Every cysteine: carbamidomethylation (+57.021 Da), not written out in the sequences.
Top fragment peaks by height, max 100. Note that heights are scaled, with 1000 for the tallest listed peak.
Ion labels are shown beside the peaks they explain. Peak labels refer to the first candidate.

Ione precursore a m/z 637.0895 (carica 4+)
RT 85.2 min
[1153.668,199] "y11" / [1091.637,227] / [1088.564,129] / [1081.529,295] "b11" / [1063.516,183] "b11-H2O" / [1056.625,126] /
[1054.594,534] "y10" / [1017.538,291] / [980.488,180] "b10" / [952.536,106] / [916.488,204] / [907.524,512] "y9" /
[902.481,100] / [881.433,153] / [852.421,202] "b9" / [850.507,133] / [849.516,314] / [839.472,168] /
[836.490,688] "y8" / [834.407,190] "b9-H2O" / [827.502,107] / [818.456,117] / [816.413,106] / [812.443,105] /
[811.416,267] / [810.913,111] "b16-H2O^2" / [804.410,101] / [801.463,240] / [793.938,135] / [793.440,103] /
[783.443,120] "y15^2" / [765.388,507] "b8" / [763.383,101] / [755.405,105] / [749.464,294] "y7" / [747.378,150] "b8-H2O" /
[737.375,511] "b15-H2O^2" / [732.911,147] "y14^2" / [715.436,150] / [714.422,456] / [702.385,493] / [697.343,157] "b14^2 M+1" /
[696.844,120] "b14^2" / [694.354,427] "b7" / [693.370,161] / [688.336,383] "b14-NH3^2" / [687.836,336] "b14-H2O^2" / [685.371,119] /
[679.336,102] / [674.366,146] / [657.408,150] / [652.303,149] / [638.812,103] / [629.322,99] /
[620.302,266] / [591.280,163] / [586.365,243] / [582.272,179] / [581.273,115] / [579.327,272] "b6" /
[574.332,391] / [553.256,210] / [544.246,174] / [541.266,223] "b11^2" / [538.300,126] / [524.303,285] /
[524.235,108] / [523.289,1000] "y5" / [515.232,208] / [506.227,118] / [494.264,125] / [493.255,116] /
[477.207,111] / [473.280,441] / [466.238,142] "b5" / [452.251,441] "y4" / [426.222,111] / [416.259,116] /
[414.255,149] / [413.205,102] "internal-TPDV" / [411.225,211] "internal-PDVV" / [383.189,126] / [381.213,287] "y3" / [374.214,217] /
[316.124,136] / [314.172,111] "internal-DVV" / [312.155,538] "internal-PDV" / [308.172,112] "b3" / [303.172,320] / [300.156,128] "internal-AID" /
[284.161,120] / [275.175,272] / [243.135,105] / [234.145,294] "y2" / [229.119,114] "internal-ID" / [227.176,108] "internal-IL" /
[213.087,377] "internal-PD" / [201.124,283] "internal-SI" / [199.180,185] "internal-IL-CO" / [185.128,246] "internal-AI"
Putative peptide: GIHSAIDASQTPDVVFASILAAFSK
Confidence in the match: very high
Also possible: -
Formula: C115H181N29O36; Theoretical neutral mass: 2544.3224 Da; Matched intensity: 52%; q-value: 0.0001; From protein: Adenylate kinase 2, mitochondrial (AK2, P54819); Protein's organism: Homo sapiens; Stretches of unproven order: G1-H3, S4-A5, P12-V14, S24-K25

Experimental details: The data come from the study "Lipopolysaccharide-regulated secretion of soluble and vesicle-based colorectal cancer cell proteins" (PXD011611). The sample material stems from Homo sapiens. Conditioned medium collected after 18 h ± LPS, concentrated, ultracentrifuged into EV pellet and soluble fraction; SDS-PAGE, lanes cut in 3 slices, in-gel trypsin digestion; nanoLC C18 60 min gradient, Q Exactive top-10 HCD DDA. The sample: health: colorectal cancer. Cleavage enzyme: trypsin. Spectra were recorded on Q Exactive using HCD fragmentation.